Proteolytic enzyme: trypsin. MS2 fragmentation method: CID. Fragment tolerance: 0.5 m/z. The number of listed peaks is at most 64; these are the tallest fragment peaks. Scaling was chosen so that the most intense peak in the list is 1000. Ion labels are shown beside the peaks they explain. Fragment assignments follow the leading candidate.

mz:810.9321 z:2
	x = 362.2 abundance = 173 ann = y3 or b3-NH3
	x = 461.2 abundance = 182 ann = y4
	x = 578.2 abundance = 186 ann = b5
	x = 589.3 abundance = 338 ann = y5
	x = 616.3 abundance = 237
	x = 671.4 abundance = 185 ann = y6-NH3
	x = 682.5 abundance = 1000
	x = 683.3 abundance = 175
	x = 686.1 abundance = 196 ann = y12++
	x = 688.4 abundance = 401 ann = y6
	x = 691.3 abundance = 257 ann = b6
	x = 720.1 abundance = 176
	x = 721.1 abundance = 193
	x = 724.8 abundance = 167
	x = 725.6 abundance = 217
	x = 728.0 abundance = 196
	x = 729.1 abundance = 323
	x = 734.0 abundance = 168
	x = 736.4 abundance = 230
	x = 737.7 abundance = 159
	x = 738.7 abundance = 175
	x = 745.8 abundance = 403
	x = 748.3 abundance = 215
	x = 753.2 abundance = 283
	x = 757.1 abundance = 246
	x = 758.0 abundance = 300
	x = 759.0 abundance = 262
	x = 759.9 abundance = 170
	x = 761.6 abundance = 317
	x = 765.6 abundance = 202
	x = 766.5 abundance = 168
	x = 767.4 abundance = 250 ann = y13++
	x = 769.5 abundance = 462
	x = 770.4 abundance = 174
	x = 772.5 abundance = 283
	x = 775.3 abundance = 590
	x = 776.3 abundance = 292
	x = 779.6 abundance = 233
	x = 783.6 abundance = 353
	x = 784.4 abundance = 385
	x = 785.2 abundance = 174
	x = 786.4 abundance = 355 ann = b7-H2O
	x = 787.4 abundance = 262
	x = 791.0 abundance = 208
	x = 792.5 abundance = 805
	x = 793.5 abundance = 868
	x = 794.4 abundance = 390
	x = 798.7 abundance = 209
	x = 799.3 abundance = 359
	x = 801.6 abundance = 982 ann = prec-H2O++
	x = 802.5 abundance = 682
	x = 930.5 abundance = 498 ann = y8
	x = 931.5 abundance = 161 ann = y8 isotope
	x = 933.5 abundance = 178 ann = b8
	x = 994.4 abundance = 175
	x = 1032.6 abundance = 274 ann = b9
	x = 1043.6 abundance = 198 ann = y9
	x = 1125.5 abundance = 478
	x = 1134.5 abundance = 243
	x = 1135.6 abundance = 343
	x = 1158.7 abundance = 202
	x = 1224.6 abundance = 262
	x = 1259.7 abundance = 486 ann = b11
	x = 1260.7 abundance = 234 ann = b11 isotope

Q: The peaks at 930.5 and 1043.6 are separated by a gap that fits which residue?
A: Taking the difference yields 113.1, in agreement with leucine or isoleucine (L/I), residue mass 113.1.

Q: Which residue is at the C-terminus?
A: Lysine (K)

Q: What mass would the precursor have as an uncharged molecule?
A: The m/z less the proton mass (1.00728), all multiplied by 2, is 1619.850 Da.

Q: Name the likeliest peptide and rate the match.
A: SYQQALLEVQVSQK [very high]